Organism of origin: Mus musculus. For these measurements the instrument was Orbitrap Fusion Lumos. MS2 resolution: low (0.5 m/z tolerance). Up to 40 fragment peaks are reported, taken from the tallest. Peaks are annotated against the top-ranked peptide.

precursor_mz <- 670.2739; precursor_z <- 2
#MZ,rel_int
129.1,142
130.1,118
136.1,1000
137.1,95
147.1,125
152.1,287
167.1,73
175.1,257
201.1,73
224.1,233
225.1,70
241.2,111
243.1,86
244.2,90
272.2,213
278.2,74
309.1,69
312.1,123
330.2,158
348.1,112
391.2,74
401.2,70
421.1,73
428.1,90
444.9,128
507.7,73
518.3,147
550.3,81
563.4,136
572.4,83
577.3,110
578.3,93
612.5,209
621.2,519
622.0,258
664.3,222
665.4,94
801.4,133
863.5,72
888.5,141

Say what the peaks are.
y1 +R = 175.1 | y3 +SE = 391.2 | y4 +W = 577.3 | y5 +S = 664.3 | y6 +H = 801.4 | y6++ = 401.2 | y7 +S = 888.5 | y7++ = 444.9 | b3-H3PO4 = 241.2 | p-H3PO4++ = 621.2 | y5 isotope = 665.4

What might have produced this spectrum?
S(ph)NGLSHSWSER - 0.99

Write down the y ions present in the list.
y1, y3, y4, y5, y6 and y7.